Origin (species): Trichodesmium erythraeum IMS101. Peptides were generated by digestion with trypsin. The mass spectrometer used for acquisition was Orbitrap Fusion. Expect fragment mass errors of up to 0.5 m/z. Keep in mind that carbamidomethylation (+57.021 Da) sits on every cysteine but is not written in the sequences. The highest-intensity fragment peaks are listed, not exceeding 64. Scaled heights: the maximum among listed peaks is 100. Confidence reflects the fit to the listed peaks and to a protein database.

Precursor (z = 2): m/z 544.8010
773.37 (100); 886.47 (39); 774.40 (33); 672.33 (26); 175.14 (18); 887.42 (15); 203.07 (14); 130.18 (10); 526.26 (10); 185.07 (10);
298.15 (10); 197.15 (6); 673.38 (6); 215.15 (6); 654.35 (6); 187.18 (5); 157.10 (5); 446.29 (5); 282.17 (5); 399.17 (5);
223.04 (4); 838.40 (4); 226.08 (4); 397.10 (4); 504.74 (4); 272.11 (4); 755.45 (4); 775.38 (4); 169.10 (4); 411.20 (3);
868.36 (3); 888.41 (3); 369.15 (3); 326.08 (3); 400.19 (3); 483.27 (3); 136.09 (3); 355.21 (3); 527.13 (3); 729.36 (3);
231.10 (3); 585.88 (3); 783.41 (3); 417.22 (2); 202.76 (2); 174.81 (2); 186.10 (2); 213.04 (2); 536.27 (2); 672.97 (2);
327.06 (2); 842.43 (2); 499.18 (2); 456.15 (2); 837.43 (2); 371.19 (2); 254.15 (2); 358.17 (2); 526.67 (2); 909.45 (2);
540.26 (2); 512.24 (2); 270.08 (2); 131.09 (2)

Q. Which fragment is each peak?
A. 446.29 (y(4)) | 272.11 (y(5)^2+) | 672.33 (y(6)) | 773.37 (y(7)) | 886.47 (y(8)) | 203.07 (b(2)) | 417.22 (b(4)) | 157.10 (y(1)-18) | 526.26 (y(5)-17) | 654.35 (y(6)-18) | 755.45 (y(7)-18) | 868.36 (y(8)-18) | 185.07 (b(2)-18) | 298.15 (b(3)-18) | 399.17 (b(4)-18) | 175.14 (y(1) or a(2)) | 774.40 (y(7) M+1) | 887.42 (y(8) M+1)

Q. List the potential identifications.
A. TTITEPALSR [very high]

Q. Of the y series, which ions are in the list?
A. y4, y5, y6, y7 and y8.

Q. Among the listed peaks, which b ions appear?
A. b2 and b4.

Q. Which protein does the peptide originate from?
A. 3-phosphoshikimate 1-carboxyvinyltransferase (aroA, Q10VA4), residues 213 to 222.

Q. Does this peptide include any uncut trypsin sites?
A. None were missed.